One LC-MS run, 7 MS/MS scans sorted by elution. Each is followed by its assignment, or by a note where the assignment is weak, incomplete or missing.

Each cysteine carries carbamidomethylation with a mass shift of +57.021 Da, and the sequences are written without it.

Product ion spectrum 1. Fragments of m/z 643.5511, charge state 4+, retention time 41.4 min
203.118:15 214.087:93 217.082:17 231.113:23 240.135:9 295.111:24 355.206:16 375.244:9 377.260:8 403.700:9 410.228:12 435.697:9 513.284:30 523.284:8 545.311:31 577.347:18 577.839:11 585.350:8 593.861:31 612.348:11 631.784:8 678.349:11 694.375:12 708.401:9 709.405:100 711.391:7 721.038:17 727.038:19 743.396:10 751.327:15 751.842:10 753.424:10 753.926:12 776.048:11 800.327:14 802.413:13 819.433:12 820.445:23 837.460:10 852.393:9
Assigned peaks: 513.28 (y(5)), 612.35 (y(6) +V), 709.41 (y(7) +P), 355.21 (y(7)^2+), 837.46 (y(8) +Q), 802.41 (y(15)^2+), 295.11 (b(2) +FM(ox)), 820.45 (y(8)-NH3), 410.23 (y(8)-H2O^2+), 753.42 (y(15)-H3PO4^2+), 231.11 (b(2)-CH4SO), 435.70 (b(7)-H3PO4^2+), 753.93 (y(15)-H3PO4^2+ M+1)
Interpretation: FM(ox)EQSR(+6)S(ph)PSVS(ph)PSK(+4)QPVSTSSK(+4), weak; or FM(ox)EQSR(+6)S(ph)PS(ph)VSPSK(+4)QPVSTSSK(+4), very weak; or FM(ox)EQS(ph)R(+6)SPSVS(ph)PSK(+4)QPVSTSSK(+4), very weak

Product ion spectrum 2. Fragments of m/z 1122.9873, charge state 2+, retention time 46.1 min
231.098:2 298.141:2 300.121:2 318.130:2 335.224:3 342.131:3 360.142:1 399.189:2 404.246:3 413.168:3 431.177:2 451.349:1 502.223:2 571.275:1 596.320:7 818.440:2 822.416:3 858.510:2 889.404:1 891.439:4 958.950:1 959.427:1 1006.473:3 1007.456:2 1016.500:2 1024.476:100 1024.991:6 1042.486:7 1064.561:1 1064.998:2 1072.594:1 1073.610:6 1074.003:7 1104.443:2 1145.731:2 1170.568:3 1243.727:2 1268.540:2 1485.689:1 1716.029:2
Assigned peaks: 335.22 (y(3) +PSK(+4)), 502.22 (y(4) +S(ph)), 1268.54 (y(11)), 231.10 (b(2) +TE), 318.13 (b(3) +S), 404.25 (y(4)-H3PO4), 1170.57 (y(11)-H3PO4), 1485.69 (y(14)-H3PO4), 958.95 (y(19)-H3PO4^2+), 300.12 (b(3)-H2O), 399.19 (b(4)-H2O), 1074.00 (precursor-H3PO4^2+)
Interpretation: TESVTSGPMSPEGS(ph)PSK(+4)S(ph)PSK(+4), moderate

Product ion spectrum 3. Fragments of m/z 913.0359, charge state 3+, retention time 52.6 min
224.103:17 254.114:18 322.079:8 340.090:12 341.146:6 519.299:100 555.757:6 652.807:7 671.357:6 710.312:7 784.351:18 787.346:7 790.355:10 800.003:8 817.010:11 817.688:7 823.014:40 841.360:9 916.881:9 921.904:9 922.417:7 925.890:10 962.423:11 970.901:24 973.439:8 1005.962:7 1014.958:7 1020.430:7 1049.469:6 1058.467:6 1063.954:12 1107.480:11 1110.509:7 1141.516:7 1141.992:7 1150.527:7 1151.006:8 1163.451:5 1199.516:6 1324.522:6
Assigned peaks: 519.30 (y(5)), 787.35 (y(7) +ST(ph)), 973.44 (y(9) +SV), 1110.51 (y(10) +H), 555.76 (y(10)^2+), 652.81 (y(12)^2+ +GH), 710.31 (y(13)^2+ +D), 841.36 (y(15)^2+ +FD), 970.90 (y(18)^2+ +SGD), 1020.43 (y(19)^2+ +V), 1063.95 (y(20)^2+ +S), 1107.48 (y(21)^2+ +S), 1199.52 (y(23)^2+ +PS), 340.09 (b(3) +ATS(ph)), 921.90 (y(18)-H3PO4^2+), 1014.96 (y(20)-H3PO4^2+), 1058.47 (y(21)-H3PO4^2+), 1141.99 (y(22)-H2O^2+), 1150.53 (y(23)-H3PO4^2+), 1324.52 (y(25)-H2O^2+), 322.08 (b(3)-H2O)
Interpretation: ATS(ph)PSSSVSGDFDDGHHSVST(ph)PGPSR(+6), weak; or ATS(ph)PSSSVSGDFDDGHHSVS(ph)TPGPSR(+6), very weak

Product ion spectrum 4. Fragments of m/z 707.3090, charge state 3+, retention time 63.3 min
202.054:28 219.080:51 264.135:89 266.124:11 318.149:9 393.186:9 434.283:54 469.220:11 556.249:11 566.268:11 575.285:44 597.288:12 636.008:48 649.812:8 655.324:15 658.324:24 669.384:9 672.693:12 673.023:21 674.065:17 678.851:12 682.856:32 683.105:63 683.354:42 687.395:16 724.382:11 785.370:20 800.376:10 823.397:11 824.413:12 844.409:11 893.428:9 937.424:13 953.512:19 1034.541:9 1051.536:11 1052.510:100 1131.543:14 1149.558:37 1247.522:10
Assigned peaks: 434.28 (y(4)), 785.37 (y(7) +PSS(ph)), 393.19 (y(7)^2+), 1247.52 (y(11)), 219.08 (b(2) +AM(ox)), 318.15 (b(3) +V), 687.40 (y(7)-H3PO4), 469.22 (int(SPFH))
Interpretation: AM(ox)VSPFHSPPST(ph)PSS(ph)PGVR(+6), very weak; or AM(ox)VSPFHS(ph)PPSTPSS(ph)PGVR(+6), very weak; or AM(ox)VSPFHSPPS(ph)TPSS(ph)PGVR(+6), very weak; or AM(ox)VS(ph)PFHSPPSTPSS(ph)PGVR(+6), very weak

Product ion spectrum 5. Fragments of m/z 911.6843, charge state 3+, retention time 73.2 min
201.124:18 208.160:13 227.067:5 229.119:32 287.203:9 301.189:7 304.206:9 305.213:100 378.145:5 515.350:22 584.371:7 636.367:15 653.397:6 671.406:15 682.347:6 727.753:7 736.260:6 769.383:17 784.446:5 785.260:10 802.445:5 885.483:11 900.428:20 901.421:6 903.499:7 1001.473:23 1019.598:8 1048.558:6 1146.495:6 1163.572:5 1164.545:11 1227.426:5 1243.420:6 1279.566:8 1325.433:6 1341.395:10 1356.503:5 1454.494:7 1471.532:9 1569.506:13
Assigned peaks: 208.16 (y(2) +GK(+4)), 305.21 (y(3) +P), 515.35 (y(5) +PL), 682.35 (y(6) +S(ph)), 769.38 (y(7) +S), 900.43 (y(8) +M), 1001.47 (y(9) +T), 1164.55 (y(10) +Y), 1279.57 (y(11) +D), 229.12 (b(2) +LD), 1325.43 (b(11)), 1454.49 (b(12) +E), 727.75 (b(12)^2+), 1569.51 (b(13) +D), 785.26 (b(13)^2+), 287.20 (y(3)-H2O), 584.37 (y(6)-H3PO4), 671.41 (y(7)-H3PO4), 802.45 (y(8)-H3PO4), 903.50 (y(9)-H3PO4), 1356.50 (b(12)-H3PO4), 1471.53 (b(13)-H3PO4), 736.26 (b(13)-H3PO4^2+), 201.12 (a(2)), 378.15 (int(S(ph)PL))
Interpretation: LDSS(ph)EMDHSENEDYTMSS(ph)PLPGK(+4), very weak; or LDS(ph)SEMDHSENEDYTMSS(ph)PLPGK(+4), very weak; or LDSSEMDHS(ph)ENEDYTMSS(ph)PLPGK(+4), very weak

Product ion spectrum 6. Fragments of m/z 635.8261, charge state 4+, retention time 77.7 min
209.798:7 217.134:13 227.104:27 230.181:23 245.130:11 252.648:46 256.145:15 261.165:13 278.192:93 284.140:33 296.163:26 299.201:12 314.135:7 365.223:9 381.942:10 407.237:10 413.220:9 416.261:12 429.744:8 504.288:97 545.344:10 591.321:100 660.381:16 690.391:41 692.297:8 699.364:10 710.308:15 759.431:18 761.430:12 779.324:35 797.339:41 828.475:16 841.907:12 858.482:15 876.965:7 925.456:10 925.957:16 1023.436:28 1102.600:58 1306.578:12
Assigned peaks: 278.19 (y(2) +PR(+6)), 407.24 (y(3) +E), 504.29 (y(4) +P), 252.65 (y(4)^2+), 591.32 (y(5) +S), 296.16 (y(5)^2+), 690.39 (y(6) +V), 761.43 (y(7) +A), 858.48 (y(8) +P), 429.74 (y(8)^2+), 1102.60 (y(10) +PF), 759.43 (y(13)^2+ +PWK(+4)), 230.18 (b(2) +K(+4)P), 710.31 (b(6)), 797.34 (b(7) +S), 1023.44 (b(9) +PE), 1306.58 (b(11) +PW), 841.91 (b(14)^2+ +K(+4)PF), 925.96 (b(16)^2+ +PA), 261.17 (y(2)-NH3), 299.20 (b(3)-H3PO4), 692.30 (b(6)-H2O), 699.36 (b(7)-H3PO4), 779.32 (b(7)-H2O), 925.46 (b(9)-H3PO4), 876.97 (b(16)-H3PO4^2+), 217.13 (int(PF-CO)), 227.10 (int(PE)), 245.13 (int(PF)), 256.15 (int(PW-CO)), 284.14 (int(PW)), 314.14 (int(PSE)), 413.22 (int(PFPA)), 416.26 (int(PWK(+4))), 660.38 (int(PWK(+4)PF))
Interpretation: K(+4)PS(ph)PSESPEPWK(+4)PFPAVSPEPR(+6), strong

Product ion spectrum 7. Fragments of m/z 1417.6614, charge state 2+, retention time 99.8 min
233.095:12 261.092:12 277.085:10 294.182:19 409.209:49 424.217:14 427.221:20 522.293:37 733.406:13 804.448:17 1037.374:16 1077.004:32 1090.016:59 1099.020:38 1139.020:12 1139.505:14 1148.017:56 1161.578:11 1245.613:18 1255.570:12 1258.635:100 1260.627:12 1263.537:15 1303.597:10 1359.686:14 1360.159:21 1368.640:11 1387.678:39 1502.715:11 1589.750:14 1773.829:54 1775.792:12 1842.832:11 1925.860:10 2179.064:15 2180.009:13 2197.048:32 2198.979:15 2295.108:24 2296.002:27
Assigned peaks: 733.41 (y(6)), 804.45 (y(7) +A), 1161.58 (y(10) +PME), 1258.64 (y(11) +P), 1387.68 (y(12) +E), 1502.72 (y(13) +D), 1589.75 (y(14) +S), 1773.83 (y(16) +PS), 1148.02 (y(21)^2+), 1303.60 (y(24)^2+ +PTI), 1360.16 (y(25)^2+ +L), 427.22 (b(4)), 1842.83 (y(17)-H3PO4), 2197.05 (y(21)-H3PO4), 1099.02 (y(21)-H3PO4^2+), 1139.02 (y(21)-H2O^2+), 1139.51 (y(21)-NH3^2+), 409.21 (b(4)-H2O), 522.29 (b(5)-H2O), 233.10 (int(ME-CO)), 261.09 (int(ME))
Interpretation: DLPTIPGVTS(ph)PSSDEPPMEASQSHLR(+6), strong

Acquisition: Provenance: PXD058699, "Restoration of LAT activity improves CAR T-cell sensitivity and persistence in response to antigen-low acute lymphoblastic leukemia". The sample under study is from Homo sapiens. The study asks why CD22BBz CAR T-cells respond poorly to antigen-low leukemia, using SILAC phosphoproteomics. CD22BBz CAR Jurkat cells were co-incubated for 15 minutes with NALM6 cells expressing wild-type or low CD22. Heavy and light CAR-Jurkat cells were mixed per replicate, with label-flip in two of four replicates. Sample conditions: strain: Jurkat (CD22BBz CAR clone) co-incubated with NALM6; material: cells; time: 15 min co-incubation; extract: phosphopeptides (TiO2 and Fe-NTA enrichment); fraction: high pH fraction 11. Enzyme: trypsin. Recorded with HCD fragmentation (instrument: Q Exactive HF-X).